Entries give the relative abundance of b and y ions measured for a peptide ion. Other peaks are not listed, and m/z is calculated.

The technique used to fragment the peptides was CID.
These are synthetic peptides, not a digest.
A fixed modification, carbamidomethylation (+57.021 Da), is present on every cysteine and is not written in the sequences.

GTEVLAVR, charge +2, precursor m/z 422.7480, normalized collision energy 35
159.076 136 <b2>
175.119 214 <y1>
274.187 424 <y2>
279.192 2 <y5++>
288.119 180 <b3>
343.713 287 <y6++>
345.224 924 <y3>
387.187 556 <b4>
394.237 34 <y7++>
458.309 999 <y4>
500.271 600 <b5>
557.377 599 <y5>
571.309 307 <b6>
670.377 213 <b7>
686.420 480 <y6>

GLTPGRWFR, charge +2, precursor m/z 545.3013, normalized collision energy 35
171.113 113 <b2>
175.119 281 <y1>
272.160 200 <b3>
322.187 104 <y2>
332.688 23 <y4++>
361.198 24 <y5++>
369.213 11 <b4>
384.711 13 <b7++>
409.725 999 <y6++>
426.235 23 <b5>
458.245 28 <b8++>
460.248 372 <y7++>
508.267 352 <y3>
516.791 119 <y8++>
582.336 121 <b6>
664.368 17 <y4>
721.389 33 <y5>
768.415 86 <b7>
818.442 329 <y6>
915.484 651 <b8>
919.490 39 <y7>
1032.574 1 <y8>

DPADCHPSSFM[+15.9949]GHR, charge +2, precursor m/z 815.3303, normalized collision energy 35
284.124 3 <b3>
312.178 1 <y2>
369.199 6 <y3>
397.150 1 <b7++>
399.151 8 <b4>
419.187 1 <y7++>
440.666 2 <b8++>
467.714 2 <y8++>
484.182 3 <b9++>
516.235 4 <y4>
536.243 7 <y9++>
557.717 1 <b10++>
559.182 14 <b5>
616.258 105 <y10++>
631.234 1 <b11++>
659.745 1 <b12++>
663.303 7 <y5>
673.772 40 <y11++>
696.241 59 <b6>
709.290 55 <y12++>
728.274 3 <b13++>
750.335 19 <y6>
757.817 999 <y13++>
793.293 15 <b7>
837.367 8 <y7>
880.325 4 <b8>
934.420 144 <y8>
967.357 3 <b9>
1071.479 18 <y9>
1114.426 4 <b10>
1231.510 13 <y10>
1261.461 6 <b11>
1318.483 2 <b12>
1346.536 4 <y11>
1417.574 1 <y12>
1455.542 10 <b13>

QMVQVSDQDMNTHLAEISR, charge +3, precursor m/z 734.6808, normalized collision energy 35
260.106 18 <b2>
262.151 10 <y2>
288.161 5 <y5++>
359.175 50 <b3>
375.235 50 <y3>
413.233 31 <y7++>
463.756 22 <y8++>
487.233 15 <b4>
504.278 30 <y4>
520.778 29 <y9++>
575.315 97 <y5>
586.298 152 <y10++>
586.302 152 <b5>
673.334 18 <b6>
688.399 87 <y6>
707.841 138 <y12++>
757.822 13 <b13++>
765.354 121 <y13++>
788.361 14 <b7>
808.870 999 <y14++>
814.364 12 <b14++>
825.458 46 <y7>
849.882 32 <b15++>
858.404 399 <y15++>
914.404 77 <b16++>
916.419 11 <b8>
922.434 209 <y16++>
926.505 29 <y8>
970.946 12 <b17++>
971.968 397 <y17++>
1014.462 54 <b18++>
1031.446 7 <b9>
1037.488 13 <y18++>
1040.548 31 <y9>
1162.487 6 <b10>
1171.589 9 <y10>
1276.530 7 <b11>
1286.616 3 <y11>
1377.577 1 <b12>
1414.674 1 <y12>
1529.701 1 <y13>
1616.733 1 <y14>

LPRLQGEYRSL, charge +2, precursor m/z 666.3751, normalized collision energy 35
211.144 4 <b2>
219.134 10 <y2>
333.208 17 <b6++>
334.174 1 <y5++>
367.245 35 <b3>
375.235 11 <y3>
397.730 10 <b7++>
479.261 10 <b8++>
480.329 21 <b4>
538.298 616 <y4>
557.312 220 <b9++>
561.307 155 <y9++>
600.828 61 <b10++>
608.388 58 <b5>
609.833 999 <y10++>
724.362 61 <y6>
794.452 532 <b7>
852.421 63 <y7>
957.515 36 <b8>
965.505 122 <y8>
1121.606 1 <y9>
1218.659 1 <y10>

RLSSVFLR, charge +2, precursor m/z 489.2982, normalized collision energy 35
175.119 569 <y1>
222.632 1 <b4++>
267.674 1 <y4++>
270.192 31 <b2>
272.166 24 <b5++>
288.203 60 <y2>
311.190 1 <y5++>
345.700 12 <b6++>
354.706 2 <y6++>
357.224 24 <b3>
402.242 12 <b7++>
411.248 2 <y7++>
435.271 70 <y3>
444.257 73 <b4>
534.340 71 <y4>
543.325 487 <b5>
621.372 109 <y5>
690.393 999 <b6>
708.404 615 <y6>
803.477 988 <b7>
821.488 683 <y7>

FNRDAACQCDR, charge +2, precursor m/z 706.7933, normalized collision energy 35
262.119 39 <b2>
290.146 36 <y2>
338.164 1 <b6++>
405.155 5 <y6++>
418.179 114 <b7++>
418.220 114 <b3>
450.177 85 <y3>
482.209 27 <b8++>
498.187 14 <y8++>
533.247 677 <b4>
562.224 16 <b9++>
576.238 166 <y9++>
578.235 111 <y4>
604.284 99 <b5>
619.737 22 <b10++>
633.259 85 <y10++>
675.321 227 <b6>
738.266 198 <y5>
809.303 258 <y6>
835.352 129 <b7>
880.340 947 <y7>
963.410 181 <b8>
995.367 412 <y8>
1123.441 69 <b9>
1151.468 3 <y9>
1238.468 999 <b10>

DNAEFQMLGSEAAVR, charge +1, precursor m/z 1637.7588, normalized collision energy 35
545.304 5 <y5>
577.225 4 <b5>
632.336 4 <y6>
689.358 13 <y7>
705.284 3 <b6>
802.442 20 <y8>
836.324 10 <b7>
933.482 17 <y9>
949.408 8 <b8>
1006.430 5 <b9>
1061.541 17 <y10>
1093.462 3 <b10>
1208.609 231 <y11>
1222.505 2 <b11>
1293.542 11 <b12>
1337.652 20 <y12>
1364.579 5 <b13>
1408.689 53 <y13>
1463.647 8 <b14>
1522.732 999 <y14>

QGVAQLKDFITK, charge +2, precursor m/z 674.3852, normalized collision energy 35
248.160 300 <y2>
285.156 124 <b3>
356.193 106 <b4>
361.245 69 <y3>
363.219 26 <b7++>
376.221 14 <y6++>
484.251 51 <b5>
494.267 38 <b9++>
496.792 52 <y8++>
508.313 999 <y4>
532.311 166 <y9++>
550.809 84 <b10++>
581.845 215 <y10++>
597.336 71 <b6>
601.332 127 <b11++>
610.356 204 <y11++>
623.340 363 <y5>
725.430 36 <b7>
751.435 397 <y6>
840.457 294 <b8>
864.519 350 <y7>
987.526 104 <b9>
992.578 219 <y8>
1063.615 373 <y9>
1100.610 185 <b10>
1162.683 34 <y10>
1201.658 137 <b11>
1219.704 12 <y11>

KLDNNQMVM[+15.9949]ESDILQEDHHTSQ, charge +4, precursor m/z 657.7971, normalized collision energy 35
234.108 8 <y2>
242.105 7 <y6+++>
242.186 7 <b2>
285.119 2 <y7+++>
293.153 13 <b5++>
305.141 3 <y5++>
327.806 3 <y8+++>
335.156 4 <y3>
357.182 81 <b6++>
357.213 81 <b3>
365.500 4 <y9+++>
403.195 7 <y10+++>
422.703 79 <b7++>
427.175 11 <y7++>
441.537 10 <y11+++>
471.256 57 <b4>
472.215 94 <y4>
472.237 94 <b8++>
491.205 7 <y8++>
513.562 11 <y13+++>
545.755 74 <b9++>
547.747 41 <y9++>
562.574 337 <y14+++>
585.299 69 <b5>
595.597 167 <y15+++>
604.289 59 <y10++>
609.274 16 <y5>
610.276 84 <b10++>
639.277 224 <y16+++>
653.792 1 <b11++>
661.802 6 <y11++>
681.963 48 <y17+++>
705.318 216 <y12++>
711.305 23 <b12++>
713.358 165 <b6>
719.977 35 <y18+++>
724.301 36 <y6>
757.992 25 <y19+++>
765.344 9 <b19+++>
769.840 508 <y13++>
796.334 54 <y20+++>
824.389 4 <b14++>
828.037 221 <b21+++>
843.357 999 <y14++>
844.398 342 <b7>
853.344 36 <y7>
888.419 13 <b15++>
892.891 429 <y15++>
943.467 45 <b8>
958.412 162 <y16++>
981.402 12 <y8>
1010.454 1 <b17++>
1022.441 11 <y17++>
1079.462 1 <y18++>
1090.502 9 <b9>
1094.486 3 <y9>
1147.512 1 <b19++>
1193.997 1 <y20++>
1207.570 2 <y10>
1219.545 1 <b10>
1241.552 1 <b21++>

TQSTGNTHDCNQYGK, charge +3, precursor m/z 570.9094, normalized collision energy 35
184.102 1 <y3++>
204.134 2 <y2>
230.114 87 <b2>
248.132 1 <y4++>
317.146 8 <b3>
367.198 2 <y3>
414.186 2 <b8++>
418.193 1 <b4>
442.682 1 <y7++>
471.699 1 <b9++>
475.215 1 <b5>
495.256 1 <y4>
511.211 3 <y8++>
561.735 4 <y9++>
589.258 1 <b6>
609.299 1 <y5>
618.757 3 <y10++>
647.267 42 <y11++>
672.765 1 <b12++>
697.791 118 <y12++>
741.307 999 <y13++>
754.297 1 <b13++>
769.330 4 <y6>
782.808 3 <b14++>
805.337 3 <y14++>
884.357 8 <y7>
1021.416 1 <y8>
1122.463 1 <y9>
1216.465 1 <b11>
1344.523 1 <b12>

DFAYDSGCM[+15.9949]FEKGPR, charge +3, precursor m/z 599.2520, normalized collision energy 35
175.119 6 <y1>
263.103 119 <b2>
272.172 2 <y2>
329.193 2 <y3>
334.140 94 <b3>
367.203 4 <y6++>
457.288 3 <y4>
497.203 37 <b4>
520.736 10 <y8++>
549.247 46 <y9++>
586.331 1 <y5>
592.763 96 <y10++>
612.230 10 <b5>
650.276 309 <y11++>
699.262 12 <b6>
731.808 615 <y12++>
756.284 4 <b7>
762.792 3 <b13++>
767.327 999 <y13++>
880.435 1 <y7>
916.314 1 <b8>
1040.465 1 <y8>
1210.418 1 <b10>
1339.461 1 <b11>